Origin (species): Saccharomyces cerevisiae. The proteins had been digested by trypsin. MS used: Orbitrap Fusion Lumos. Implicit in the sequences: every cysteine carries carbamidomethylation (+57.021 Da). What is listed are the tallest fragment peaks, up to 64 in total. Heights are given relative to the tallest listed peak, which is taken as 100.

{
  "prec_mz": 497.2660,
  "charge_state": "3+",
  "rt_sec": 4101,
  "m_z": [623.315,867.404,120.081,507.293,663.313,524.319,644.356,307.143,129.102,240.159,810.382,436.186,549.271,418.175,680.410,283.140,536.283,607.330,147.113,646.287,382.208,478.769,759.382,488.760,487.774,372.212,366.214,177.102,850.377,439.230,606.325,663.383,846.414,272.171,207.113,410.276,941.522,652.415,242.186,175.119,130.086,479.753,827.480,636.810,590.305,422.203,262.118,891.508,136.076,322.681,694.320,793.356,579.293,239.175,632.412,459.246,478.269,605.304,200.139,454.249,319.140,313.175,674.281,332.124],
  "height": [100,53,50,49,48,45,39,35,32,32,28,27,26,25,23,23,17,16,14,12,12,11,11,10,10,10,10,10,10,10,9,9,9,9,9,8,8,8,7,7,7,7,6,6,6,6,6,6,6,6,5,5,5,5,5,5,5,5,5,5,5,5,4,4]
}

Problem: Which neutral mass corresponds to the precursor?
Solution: (m/z − 1.00728) × 3 = 1488.776 Da.

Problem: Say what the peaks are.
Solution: [(147.113, "y1 +K"), (307.143, "y2 +C"), (436.186, "y3 +E"), (549.271, "y4 +I"), (663.313, "y5 +N"), (810.382, "y6 +F"), (867.404, "y7 +G"), (242.186, "b2 +KI"), (410.276, "b4 +PA"), (524.319, "b5 +N"), (680.410, "b7 +VG"), (827.480, "b8 +F"), (941.522, "b9 +N"), (129.102, "y1-18"), (130.086, "y1-17"), (418.175, "y3-18"), (646.287, "y5-17"), (793.356, "y6-17"), (850.377, "y7-17"), (507.293, "b5-17"), (663.383, "b7-17"), (652.415, "a7"), (262.118, "int. FN"), (283.140, "int. PAN"), (319.140, "int. GFN"), (382.208, "int. PANV"), (439.230, "int. PANVG"), (120.081, "imm(F)")]

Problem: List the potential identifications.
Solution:
1) KIPANVGFNIECK: 0.99

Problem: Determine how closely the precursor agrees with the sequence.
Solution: A theoretical m/z of 497.2659 puts the error at +0.2 ppm.

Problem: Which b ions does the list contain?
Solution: b2, b4, b5, b7, b8 and b9.

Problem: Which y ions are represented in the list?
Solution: y1, y2, y3, y4, y5, y6 and y7.

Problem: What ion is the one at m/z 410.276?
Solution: m/z 410.276 represents b4, namely the first 4 residues (KIPA), charge 1+.